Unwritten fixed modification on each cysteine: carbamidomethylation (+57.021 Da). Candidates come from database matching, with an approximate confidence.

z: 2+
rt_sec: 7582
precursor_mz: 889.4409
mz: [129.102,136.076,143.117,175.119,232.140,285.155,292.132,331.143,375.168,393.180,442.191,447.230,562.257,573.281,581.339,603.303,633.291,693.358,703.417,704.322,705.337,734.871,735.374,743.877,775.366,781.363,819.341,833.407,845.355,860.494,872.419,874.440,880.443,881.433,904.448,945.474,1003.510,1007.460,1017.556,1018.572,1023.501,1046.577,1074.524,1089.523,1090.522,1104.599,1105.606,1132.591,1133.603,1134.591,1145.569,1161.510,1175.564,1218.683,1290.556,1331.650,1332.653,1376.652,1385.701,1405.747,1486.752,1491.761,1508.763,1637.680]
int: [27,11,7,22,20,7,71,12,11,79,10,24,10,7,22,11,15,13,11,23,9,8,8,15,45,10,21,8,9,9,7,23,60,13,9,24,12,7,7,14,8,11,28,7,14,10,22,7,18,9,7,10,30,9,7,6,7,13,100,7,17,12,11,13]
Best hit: M[+31.9898]KTPLTEAVAAADSQGR - 90%
Mods: dioxidation on M1; Theoretical neutral mass: 1776.8676 Da; Precursor error: -0.2 ppm; Matched intensity: 60%; Backbone bonds with an ion: 12 of 16; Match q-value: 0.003; Stretches of unproven order: M1-K2, P4-L5, S14-Q15
Identified fragments:
m/z 175.119: y1
m/z 232.140: y2
m/z 292.132: b2
m/z 375.168: b3-H2O
m/z 393.180: b3
m/z 447.230: y4
m/z 562.257: y5
m/z 633.291: y6
m/z 693.358: y14²⁺
m/z 734.871: y15-H2O²⁺
m/z 735.374: y15-H2O²⁺ M+1
m/z 743.877: y15²⁺
m/z 775.366: y8
m/z 833.407: b7
m/z 874.440: y9
m/z 880.443: p-H2O²⁺
m/z 904.448: b8
m/z 945.474: y10
m/z 1003.510: b9
m/z 1074.524: y11
m/z 1175.564: y12
m/z 1331.650: b13
m/z 1332.653: b13 M+1
m/z 1385.701: y14
m/z 1486.752: y15

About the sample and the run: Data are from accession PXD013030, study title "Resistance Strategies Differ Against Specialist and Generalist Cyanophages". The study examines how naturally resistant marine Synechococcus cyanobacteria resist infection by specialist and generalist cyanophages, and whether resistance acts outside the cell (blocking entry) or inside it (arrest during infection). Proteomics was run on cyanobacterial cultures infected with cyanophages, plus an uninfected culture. Conditions of this sample: organism: Synechococcus; treatment: cyanophage infection. Digestion: trypsin. Measured on Q Exactive (HCD).